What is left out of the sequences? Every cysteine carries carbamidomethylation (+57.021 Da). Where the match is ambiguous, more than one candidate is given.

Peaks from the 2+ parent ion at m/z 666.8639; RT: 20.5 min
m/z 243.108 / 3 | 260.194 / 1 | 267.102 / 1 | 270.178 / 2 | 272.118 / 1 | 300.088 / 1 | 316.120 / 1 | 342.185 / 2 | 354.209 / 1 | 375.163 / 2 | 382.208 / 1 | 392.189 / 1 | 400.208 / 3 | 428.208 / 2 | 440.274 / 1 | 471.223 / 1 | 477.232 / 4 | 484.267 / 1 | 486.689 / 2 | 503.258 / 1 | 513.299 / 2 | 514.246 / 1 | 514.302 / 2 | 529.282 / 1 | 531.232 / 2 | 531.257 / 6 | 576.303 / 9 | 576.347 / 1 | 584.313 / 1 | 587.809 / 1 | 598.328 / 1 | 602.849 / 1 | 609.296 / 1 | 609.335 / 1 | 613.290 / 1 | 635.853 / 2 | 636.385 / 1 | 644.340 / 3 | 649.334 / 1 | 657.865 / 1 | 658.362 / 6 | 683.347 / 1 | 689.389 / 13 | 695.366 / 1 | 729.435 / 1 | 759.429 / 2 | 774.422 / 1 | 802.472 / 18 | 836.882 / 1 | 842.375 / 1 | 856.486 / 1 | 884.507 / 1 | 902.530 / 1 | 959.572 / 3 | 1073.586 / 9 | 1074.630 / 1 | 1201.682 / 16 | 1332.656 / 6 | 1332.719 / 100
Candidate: MKDGVILVNTSR
Conf.: 0.99
Close rivals: none
PTMs: none
Monoisotopic mass: 1331.7231 Da
Matched intensity: 72%
Bonds covered: 7 of 11
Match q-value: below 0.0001
Measured neutral mass: 1331.713 Da
Residues the ladder does not order: G4-V5, N9-R12
Assignments: 477.23 [y4+] | 576.30 [y5+] | 689.39 [y6+] | 802.47 [y7+] | 1073.59 [y10+] | 1201.68 [y11+] | 375.16 [b3+] | 531.26 [b5+] | 644.34 [b6+] | 856.49 [b8+] | 884.51 [y8-NH3+] | 503.26 [a5+] | 657.87 [p-H2O++] | 1332.72 [p+] | 270.18 [int. GVI]

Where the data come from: Protein digestion was performed with trypsin.